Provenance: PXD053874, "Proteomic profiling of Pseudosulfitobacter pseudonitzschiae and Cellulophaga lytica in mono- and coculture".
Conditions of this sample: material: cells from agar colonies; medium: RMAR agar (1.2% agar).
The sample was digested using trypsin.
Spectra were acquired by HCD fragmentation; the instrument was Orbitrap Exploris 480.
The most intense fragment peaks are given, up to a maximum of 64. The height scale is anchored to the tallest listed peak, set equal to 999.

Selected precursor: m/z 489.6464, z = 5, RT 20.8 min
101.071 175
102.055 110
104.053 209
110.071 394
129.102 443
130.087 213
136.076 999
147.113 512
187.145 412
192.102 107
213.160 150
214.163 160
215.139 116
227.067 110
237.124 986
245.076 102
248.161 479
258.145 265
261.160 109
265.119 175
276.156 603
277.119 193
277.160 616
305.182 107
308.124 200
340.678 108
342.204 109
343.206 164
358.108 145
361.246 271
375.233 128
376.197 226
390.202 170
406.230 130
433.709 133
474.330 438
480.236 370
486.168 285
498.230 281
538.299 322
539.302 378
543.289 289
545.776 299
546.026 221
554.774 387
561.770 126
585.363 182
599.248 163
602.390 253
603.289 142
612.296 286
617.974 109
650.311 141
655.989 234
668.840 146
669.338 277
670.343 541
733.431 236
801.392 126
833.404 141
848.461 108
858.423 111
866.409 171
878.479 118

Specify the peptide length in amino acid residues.
Number of residues: 21.

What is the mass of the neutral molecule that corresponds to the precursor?
The value is 2443.196 Da, the product of (m/z − 1.00728) and 5.

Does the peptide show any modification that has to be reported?
Modifications to report: none.

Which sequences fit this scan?
TYTINHIHQDILEDAHHTSAK
How sure: 0.99

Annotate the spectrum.
m/z 147.113: y1+
m/z 305.182: y3+
m/z 406.230: y4+
m/z 543.289: y5+
m/z 340.678: y6++
m/z 376.197: y7++
m/z 866.409: y8+
m/z 433.709: y8++
m/z 498.230: y9++
m/z 801.392: y14++
m/z 617.974: y16+++
m/z 655.989: y17+++
m/z 265.119: b2+
m/z 554.774: b9++
m/z 612.296: b10++
m/z 668.840: b11++
m/z 129.102: y1-H2O+
m/z 130.087: y1-NH3+
m/z 545.776: b9-H2O++
m/z 603.289: b10-H2O++
m/z 237.124: a2+
m/z 342.204: int DIL
m/z 101.071: immonium Q
m/z 102.055: immonium E
m/z 110.071: immonium H
m/z 136.076: immonium Y

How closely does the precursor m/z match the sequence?
+3.1 ppm, based on a calculated m/z of 489.6449.